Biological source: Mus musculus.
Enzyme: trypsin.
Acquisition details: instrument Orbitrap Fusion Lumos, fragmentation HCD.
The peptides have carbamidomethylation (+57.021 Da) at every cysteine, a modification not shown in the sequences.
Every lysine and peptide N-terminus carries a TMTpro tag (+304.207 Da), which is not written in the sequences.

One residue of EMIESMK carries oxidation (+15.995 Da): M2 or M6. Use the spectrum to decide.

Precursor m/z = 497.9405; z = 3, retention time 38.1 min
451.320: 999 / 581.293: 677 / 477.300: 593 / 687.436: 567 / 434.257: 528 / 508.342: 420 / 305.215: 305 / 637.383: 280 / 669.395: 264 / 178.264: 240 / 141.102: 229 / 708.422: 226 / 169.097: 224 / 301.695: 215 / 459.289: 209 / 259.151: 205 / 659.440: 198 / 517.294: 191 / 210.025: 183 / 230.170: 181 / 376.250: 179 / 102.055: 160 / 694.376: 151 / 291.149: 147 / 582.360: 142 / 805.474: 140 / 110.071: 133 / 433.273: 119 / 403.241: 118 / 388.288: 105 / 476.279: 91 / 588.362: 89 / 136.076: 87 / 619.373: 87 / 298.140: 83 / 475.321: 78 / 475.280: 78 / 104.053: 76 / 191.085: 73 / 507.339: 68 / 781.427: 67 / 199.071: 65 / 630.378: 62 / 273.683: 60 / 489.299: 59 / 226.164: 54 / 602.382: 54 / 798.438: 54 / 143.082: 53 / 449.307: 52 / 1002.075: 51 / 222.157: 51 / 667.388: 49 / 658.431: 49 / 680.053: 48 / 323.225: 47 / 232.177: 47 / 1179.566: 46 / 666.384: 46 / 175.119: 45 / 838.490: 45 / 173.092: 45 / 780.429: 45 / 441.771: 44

When tested against b2 at 581.293, y3 at 669.395 and b3 at 694.376, the placement at M2 holds and the placement at M6 does not. site: M2 | peptide: EM(+15.99)IESMK.

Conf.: confident
Labelled peaks: imm. E 102.06 | imm. M 104.05 | y1++ 226.16 | cleaved tag 305.22 | b1 434.26 | y1 451.32 | b2-CH4SO 517.29 | b2 581.29 | y2 582.36 | b3-CH4SO 630.38 | a3 666.38 | y3 669.40 | b3 694.38 | y4-H2O 780.43 | y4 798.44